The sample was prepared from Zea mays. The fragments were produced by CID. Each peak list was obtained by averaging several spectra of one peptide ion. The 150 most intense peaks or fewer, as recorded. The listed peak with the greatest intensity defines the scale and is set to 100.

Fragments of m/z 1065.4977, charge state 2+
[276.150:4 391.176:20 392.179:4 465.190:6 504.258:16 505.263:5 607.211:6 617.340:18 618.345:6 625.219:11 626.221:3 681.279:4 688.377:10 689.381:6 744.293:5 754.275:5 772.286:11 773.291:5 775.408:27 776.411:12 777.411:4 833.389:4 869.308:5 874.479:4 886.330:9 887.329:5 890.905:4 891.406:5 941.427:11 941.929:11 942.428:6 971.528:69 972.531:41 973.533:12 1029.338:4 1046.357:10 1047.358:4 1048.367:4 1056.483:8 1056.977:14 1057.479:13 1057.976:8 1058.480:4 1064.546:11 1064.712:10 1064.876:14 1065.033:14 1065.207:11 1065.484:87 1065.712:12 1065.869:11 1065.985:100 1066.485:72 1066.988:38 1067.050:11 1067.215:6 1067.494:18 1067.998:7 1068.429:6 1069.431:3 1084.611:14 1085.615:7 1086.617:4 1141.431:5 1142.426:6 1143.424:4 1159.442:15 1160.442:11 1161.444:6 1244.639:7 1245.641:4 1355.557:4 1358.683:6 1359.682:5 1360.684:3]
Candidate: TFTDC[Carbamidomethyl]FNC[Carbamidomethyl]LPVSALIDEK
Posterior probability: 99%
Also possible: n/a
Modified residues: carbamidomethylation on C5 and carbamidomethylation on C8 | Chemical formula: C93H144N22O31S2 | Calculated mass: 2128.9809 Da | Intensity explained: 86% | Organism: Zea mays | Order taken from the database: T1-F2, E17-K18
Labelled peaks: precursor^2 13C (1065.985) | precursor^2 (1065.484) | precursor^2 13C2 (1066.485) | y9 (971.528) | y9 13C (972.531) | precursor^2 13C3 (1066.988) | y7 (775.408) | y3 (391.176) | y5 (617.340) | y4 (504.258) | b9 (1159.442) | y10 (1084.611) | precursor-NH3^2 (1056.977) | precursor-NH3^2 13C (1057.479) | y9 13C2 (973.533) | y7 13C (776.411) | y16^2 13C (941.929) | b5 (625.219) | y16^2 (941.427) | b6 (772.286) | b9 13C (1160.442) | y6 (688.377) | b8 (1046.357) | b7 (886.330) | precursor-NH3^2 13C2 (1057.976) | precursor-H2O^2 (1056.483) | y11 (1244.639) | y10 13C (1085.615) | y5 13C (618.345) | b9 13C2 (1161.444) | y12 (1358.683) | y16^2 13C2 (942.428) | b4 (465.190) | b9-NH3 (1142.426) | y6 13C (689.381) | b5-H2O (607.211) | b6-H2O (754.275) | b9-H2O (1141.431) | y4 13C (505.263) | y12 13C (1359.682) | b7 13C (887.329) | a6 (744.293) | b7-NH3 (869.308) | y15^2 13C (891.406) | b6 13C (773.291) | b8 13C (1047.358) | b9-NH3 13C (1143.424) | y2 (276.150) | y8 (874.479) | y14^2 (833.389) | y11 13C (1245.641) | y3 13C (392.179) | b8 13C2 (1048.367) | y10 13C2 (1086.617) | y15^2 (890.905) | b8-NH3 (1029.338) | y7 13C2 (777.411) | precursor-NH3^2 13C3 (1058.480) | b11 (1355.557) | b5 13C (626.221) | y12 13C2 (1360.684)